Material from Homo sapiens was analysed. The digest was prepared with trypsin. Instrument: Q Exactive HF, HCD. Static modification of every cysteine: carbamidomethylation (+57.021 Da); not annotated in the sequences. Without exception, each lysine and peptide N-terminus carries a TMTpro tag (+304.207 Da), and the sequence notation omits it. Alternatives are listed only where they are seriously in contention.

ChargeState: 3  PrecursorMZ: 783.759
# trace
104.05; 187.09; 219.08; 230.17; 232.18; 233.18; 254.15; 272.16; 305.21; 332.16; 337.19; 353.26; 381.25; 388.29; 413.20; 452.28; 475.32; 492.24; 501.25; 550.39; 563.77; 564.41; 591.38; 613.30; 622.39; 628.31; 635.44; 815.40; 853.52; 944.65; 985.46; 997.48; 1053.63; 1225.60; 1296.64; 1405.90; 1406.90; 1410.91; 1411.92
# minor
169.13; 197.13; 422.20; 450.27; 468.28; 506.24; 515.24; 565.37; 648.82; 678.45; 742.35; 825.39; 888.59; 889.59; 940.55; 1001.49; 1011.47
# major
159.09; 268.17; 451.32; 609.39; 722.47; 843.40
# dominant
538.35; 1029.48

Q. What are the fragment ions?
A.
451.32	y1 +K
538.35	y2 +S
609.39	y3 +A
722.47	y4 +L
853.52	y5 +M
940.55	y6 +S
1053.63	y7 +I
468.28	b1 +Y
628.31	b2 +C
742.35	b3 +N
843.40	b4 +T
1029.48	b5 +W
1225.60	b7 +PV
1296.64	b8 +A
591.38	y3-H2O
825.39	b4-H2O
1011.47	b5-H2O
815.40	a4
1001.49	a5
169.13	internal PV-CO
197.13	internal PV
219.08	internal SM
254.15	internal AIS-H2O
268.17	internal PVA
272.16	internal AIS
332.16	internal ISM
381.25	internal PVAI
104.05	imm. M
159.09	imm. W
305.21	cleaved tag

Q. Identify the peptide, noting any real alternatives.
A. YCNTWPVAISMLASK
Reliability: very strong, 99%